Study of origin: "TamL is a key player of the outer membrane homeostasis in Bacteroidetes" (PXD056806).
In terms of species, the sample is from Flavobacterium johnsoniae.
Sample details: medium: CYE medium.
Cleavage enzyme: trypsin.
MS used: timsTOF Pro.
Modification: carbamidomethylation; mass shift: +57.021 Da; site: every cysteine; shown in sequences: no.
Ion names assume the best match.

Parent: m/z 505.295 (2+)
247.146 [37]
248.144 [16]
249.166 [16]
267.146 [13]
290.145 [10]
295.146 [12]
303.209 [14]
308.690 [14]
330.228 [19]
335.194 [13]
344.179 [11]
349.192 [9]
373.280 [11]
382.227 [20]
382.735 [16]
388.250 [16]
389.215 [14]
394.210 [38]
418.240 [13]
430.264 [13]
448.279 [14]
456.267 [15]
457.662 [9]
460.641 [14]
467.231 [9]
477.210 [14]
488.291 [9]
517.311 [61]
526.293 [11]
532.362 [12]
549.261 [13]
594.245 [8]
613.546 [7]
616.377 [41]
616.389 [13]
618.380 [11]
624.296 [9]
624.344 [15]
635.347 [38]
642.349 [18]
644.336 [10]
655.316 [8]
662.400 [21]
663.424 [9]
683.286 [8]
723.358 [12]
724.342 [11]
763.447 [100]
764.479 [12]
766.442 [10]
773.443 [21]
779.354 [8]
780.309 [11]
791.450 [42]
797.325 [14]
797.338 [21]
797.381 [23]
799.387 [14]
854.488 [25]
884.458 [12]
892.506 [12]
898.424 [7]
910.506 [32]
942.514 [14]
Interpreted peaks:
303.209: y2+
418.240: y3+
517.311: y4+
616.377: y5+
308.690: y5++
763.447: y6+
382.227: y6++
910.506: y7+
247.146: b2+
394.210: b3+
892.506: y7-H2O+
Likeliest peptide: VFFVVDRK, confident, 99%
PTMs: none
Elemental formula: C49H76N12O11
Calculated monoisotopic mass: 1008.5757 Da
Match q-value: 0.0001
Neutral mass: 1008.575 Da